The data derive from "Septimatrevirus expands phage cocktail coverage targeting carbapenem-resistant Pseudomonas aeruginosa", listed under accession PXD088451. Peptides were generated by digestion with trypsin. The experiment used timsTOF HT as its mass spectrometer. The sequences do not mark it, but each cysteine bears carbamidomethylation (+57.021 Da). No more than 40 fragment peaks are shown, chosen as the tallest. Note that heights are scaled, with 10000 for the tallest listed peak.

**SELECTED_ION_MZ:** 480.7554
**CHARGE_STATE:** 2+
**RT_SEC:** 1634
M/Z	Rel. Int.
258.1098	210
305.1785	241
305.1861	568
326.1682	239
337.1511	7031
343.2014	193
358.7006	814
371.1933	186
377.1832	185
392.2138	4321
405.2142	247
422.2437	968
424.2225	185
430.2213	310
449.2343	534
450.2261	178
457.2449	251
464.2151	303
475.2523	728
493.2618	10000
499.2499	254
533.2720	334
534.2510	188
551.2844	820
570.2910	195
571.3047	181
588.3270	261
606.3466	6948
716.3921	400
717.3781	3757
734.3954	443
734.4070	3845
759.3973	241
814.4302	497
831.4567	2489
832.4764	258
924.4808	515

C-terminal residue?
Residue: lysine (K).

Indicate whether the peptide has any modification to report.
Nope.

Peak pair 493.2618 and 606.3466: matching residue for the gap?
The gap is 113.0848, which matches leucine or isoleucine (L/I), residue mass 113.0841.

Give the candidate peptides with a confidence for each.
1) EPQLTSSAK (near certain)

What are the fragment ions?
ion	m/z
y3	305.1785
y4	392.2138
y5	493.2618
y6	606.3466
y7	734.4070
y8	831.4567
y5-H2O	475.2523
y7-H2O	716.3921
y7-NH3	717.3781
y7-H2O(2+)	358.7006
y8-NH3	814.4302
b3-H2O	337.1511
b5-H2O	551.2844

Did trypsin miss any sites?
None.

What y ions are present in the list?
y3, y4, y5, y6, y7 and y8.

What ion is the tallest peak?
For m/z 493.2618, the assignment is y5: the last 5 residues (TSSAK), charge 1+.

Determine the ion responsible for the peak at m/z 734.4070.
Assignment for m/z 734.4070: y7, i.e. the last 7 residues (QLTSSAK), charge 1+.